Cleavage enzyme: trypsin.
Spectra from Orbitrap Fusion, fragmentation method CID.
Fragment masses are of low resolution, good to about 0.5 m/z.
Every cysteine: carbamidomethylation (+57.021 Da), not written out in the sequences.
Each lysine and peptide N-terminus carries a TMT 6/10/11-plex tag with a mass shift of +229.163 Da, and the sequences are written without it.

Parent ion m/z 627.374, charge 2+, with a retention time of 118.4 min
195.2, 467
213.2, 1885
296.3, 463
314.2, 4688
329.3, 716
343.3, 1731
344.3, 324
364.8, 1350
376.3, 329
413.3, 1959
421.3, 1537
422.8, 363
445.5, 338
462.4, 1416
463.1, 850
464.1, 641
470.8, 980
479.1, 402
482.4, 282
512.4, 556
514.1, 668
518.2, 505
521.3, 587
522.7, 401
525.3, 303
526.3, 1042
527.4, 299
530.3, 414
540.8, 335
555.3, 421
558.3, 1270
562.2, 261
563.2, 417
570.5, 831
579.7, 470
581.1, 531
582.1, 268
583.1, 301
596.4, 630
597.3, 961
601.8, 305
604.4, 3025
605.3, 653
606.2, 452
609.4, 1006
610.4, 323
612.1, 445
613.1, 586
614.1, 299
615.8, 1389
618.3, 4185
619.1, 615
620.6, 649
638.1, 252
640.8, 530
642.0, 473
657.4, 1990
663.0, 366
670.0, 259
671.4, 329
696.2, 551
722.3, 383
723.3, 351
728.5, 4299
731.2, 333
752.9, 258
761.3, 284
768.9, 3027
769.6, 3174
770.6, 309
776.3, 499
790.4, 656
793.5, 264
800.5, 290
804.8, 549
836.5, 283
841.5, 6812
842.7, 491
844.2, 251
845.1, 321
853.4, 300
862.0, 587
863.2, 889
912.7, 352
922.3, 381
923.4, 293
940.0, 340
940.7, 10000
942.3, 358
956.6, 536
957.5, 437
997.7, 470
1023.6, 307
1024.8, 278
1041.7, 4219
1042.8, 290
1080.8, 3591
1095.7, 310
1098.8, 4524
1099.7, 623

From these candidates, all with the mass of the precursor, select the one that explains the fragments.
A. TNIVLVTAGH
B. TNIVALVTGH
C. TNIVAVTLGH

Option B.

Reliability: confident, 99%
Interpreted peaks:
| m/z | ion |
|---|---|
| 213.2 | y2 |
| 314.2 | y3 |
| 413.3 | y4 |
| 526.3 | y5 |
| 597.3 | y6 |
| 462.4 | y9^2+ |
| 558.3 | b3 |
| 657.4 | b4 |
| 728.5 | b5 |
| 841.5 | b6 |
| 940.7 | b7 |
| 1041.7 | b8 |
| 1098.8 | b9 |
| 1023.6 | b8-H2O |
| 1080.8 | b9-H2O |
| 530.3 | a3 |
| 912.7 | a7 |
| 618.3 | prec-H2O^2+ |
| 527.4 | y5 M+1 |
| 842.7 | b6 M+1 |
| 1042.8 | b8 M+1 |
| 1099.7 | b9 M+1 |